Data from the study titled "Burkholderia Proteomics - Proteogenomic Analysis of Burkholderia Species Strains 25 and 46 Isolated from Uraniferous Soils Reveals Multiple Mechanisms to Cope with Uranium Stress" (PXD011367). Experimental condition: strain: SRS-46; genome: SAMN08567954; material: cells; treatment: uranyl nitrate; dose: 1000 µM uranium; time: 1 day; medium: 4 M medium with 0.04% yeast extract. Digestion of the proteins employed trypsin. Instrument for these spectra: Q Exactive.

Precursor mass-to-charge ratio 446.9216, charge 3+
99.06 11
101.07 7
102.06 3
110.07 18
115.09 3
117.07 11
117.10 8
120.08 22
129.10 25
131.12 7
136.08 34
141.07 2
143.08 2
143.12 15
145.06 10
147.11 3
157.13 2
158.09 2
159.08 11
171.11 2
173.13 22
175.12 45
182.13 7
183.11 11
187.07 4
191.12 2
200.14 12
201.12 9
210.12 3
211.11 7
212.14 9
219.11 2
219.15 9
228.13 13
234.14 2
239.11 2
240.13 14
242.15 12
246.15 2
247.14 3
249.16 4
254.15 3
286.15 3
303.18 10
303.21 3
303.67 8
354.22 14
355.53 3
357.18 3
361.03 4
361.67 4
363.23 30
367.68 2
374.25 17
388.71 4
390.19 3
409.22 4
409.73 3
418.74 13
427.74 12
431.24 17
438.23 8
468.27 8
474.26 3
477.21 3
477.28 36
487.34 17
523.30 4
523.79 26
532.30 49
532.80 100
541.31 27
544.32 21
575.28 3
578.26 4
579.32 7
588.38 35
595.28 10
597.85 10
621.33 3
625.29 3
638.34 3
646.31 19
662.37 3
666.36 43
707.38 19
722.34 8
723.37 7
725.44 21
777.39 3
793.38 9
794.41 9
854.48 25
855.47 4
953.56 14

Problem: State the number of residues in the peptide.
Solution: The peptide has 12 residues.

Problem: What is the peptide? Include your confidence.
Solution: GSLQVEHTIAKR (high)

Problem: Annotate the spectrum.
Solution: y1 175.12, y2 303.21, y3 374.25, y4 487.34, y5 588.38, y6 725.44, y6^2+ 363.23, y7 854.48, y7^2+ 427.74, y8 953.56, y8^2+ 477.28, y9^2+ 541.31, y10^2+ 597.85, b2 145.06, y1-NH3 158.09, y6-H2O^2+ 354.22, y7-H2O^2+ 418.74, y8-H2O^2+ 468.27, y9-H2O^2+ 532.30, y9-NH3^2+ 532.80, b3-H2O 240.13, b7-NH3^2+ 367.68, a2 117.07, int. SL-CO 173.13, int. SL-H2O 183.11, int. AK 200.14, int. SL 201.12, int. QV 228.13, int. HT 239.11, int. LQ 242.15, int. QVE 357.18, imm. Q 101.07, imm. E 102.06, imm. H 110.07

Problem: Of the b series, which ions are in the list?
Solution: b2.

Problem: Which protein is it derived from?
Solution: Isocitrate lyase (DF015_07745, A0AB74DCB8, Burkholderia ubonensis), residues 37 to 48; the same sequence is also encoded elsewhere (other genes: 7).

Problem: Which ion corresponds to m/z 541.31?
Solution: m/z 541.31: y9^2+, the last 9 residues (QVEHTIAKR), charge 2+.